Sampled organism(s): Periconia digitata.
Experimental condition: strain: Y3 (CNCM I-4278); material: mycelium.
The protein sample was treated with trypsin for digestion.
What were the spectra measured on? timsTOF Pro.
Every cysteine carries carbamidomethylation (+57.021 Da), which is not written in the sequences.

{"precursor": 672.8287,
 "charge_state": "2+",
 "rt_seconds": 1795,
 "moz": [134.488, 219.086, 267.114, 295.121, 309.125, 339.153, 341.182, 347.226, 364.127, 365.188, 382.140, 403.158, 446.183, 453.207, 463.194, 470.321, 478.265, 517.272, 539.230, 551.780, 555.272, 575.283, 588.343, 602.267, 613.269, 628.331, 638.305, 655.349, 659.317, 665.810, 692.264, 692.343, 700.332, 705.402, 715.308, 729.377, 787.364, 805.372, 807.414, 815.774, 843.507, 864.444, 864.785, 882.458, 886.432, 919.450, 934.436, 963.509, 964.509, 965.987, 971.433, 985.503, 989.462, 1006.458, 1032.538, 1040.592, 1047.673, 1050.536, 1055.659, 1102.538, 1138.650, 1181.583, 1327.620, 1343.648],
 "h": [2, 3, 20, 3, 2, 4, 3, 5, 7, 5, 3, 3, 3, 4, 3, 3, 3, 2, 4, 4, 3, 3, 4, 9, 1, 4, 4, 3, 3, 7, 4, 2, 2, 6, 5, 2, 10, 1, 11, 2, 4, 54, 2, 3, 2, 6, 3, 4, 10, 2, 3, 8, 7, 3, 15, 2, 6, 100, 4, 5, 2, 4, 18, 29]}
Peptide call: YMSVGSLEMTVK, probability 99%
Bonds covered: 7 of 11
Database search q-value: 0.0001
Protein match: GH16 domain-containing protein (PDIGIT_LOCUS1135, A0A9W4U4Q9)
Position in protein: 85-96
Protein's organism: Periconia digitata
Measured neutral mass: 1343.643 Da
Order not fixed by the main ion series: S6-E8, T10-K12
Peaks accounted for: {"347.226": "y3", "478.265": "y4", "807.414": "y7", "864.444": "y8", "963.509": "y9", "1050.536": "y10", "1181.583": "y11", "382.140": "b3", "1032.538": "y10-H2O", "364.127": "b3-H2O", "463.194": "b4-H2O", "267.114": "a2"}